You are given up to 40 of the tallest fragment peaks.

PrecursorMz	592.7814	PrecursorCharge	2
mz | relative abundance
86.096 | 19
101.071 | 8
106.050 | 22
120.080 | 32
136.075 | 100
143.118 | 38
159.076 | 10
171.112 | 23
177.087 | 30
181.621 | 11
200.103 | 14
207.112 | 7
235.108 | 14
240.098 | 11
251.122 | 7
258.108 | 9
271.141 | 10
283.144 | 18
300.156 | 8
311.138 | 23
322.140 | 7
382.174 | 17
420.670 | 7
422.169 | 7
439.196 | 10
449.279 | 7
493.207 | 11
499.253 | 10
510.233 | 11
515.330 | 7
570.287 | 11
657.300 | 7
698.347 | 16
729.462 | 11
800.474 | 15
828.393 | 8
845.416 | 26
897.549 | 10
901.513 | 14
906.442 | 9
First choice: GIEQAAQFYAS (99%)
Elemental formula: C53H77N13O18; Precursor error: -2.3 ppm; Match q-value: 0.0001; Observed mass: 1183.548 Da; Termini: one end was not made by the enzyme
Assignments: 86.096: L/I immonium, 101.071: Q immonium, 106.050: y1, 120.080: F immonium, 136.075: Y immonium, 143.118: a2, 159.076: y2-H2O, 171.112: b2, 177.087: y2, 200.103: int(QA), 207.112: int(YA-CO), 235.108: int(YA), 240.098: int(EQ-H2O), 258.108: int(EQ), 271.141: int(QAA), 283.144: int(FY-CO), 300.156: b3, 311.138: int(FY), 322.140: y3-H2O, 382.174: int(FYA), 439.196: int(QFY), 499.253: b5, 510.233: int(AQFY), 570.287: b6, 698.347: b7, 828.393: b8-NH3, 845.416: b8

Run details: Biological source: Arabidopsis thaliana. Experimental condition: genotype: DCS3 overexpression (HA tag); treatment: immunoprecipitation bait DCS3 (HA tag). Proteolysis was carried out with trypsin. Mass spectrometer: Orbitrap Fusion. Fragmentation method: HCD.